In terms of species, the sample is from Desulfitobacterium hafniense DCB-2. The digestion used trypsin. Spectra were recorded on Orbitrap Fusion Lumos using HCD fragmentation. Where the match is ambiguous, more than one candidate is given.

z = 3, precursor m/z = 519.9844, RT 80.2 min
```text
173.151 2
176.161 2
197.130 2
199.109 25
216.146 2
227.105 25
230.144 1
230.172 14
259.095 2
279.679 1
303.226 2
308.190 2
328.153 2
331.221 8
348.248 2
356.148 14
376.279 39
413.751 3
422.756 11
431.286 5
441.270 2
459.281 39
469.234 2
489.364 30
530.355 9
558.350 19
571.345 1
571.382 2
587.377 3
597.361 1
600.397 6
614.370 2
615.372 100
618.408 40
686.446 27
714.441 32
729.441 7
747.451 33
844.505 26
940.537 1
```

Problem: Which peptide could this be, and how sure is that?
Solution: (tmt)-TQVGVPEELK(tmt) [very high]

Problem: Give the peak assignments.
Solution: y1 376.279; y2 489.364; y3 618.408; y4 747.451; y5 844.505; y5++ 422.756; y9++ 614.370; b1 331.221; b2 459.281; b3 558.350; b4 615.372; b5 714.441; b7 940.537; y3-H2O 600.397; y4-H2O 729.441; y5-H2O++ 413.751; b2-H2O 441.270; b4-H2O 597.361; a1 303.226; a2 431.286; a3 530.355; a4 587.377; a5 686.446; internal-VP 197.130; internal-PE-CO 199.109; internal-PE 227.105; internal-EE 259.095; internal-PEE 356.148; internal-PEEL 469.234; intact tag 230.172

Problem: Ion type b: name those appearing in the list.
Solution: b1, b2, b3, b4, b5 and b7.

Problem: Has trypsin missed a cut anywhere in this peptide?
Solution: Missed cleavages: none.

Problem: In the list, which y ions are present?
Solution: y1, y2, y3, y4, y5 and y9.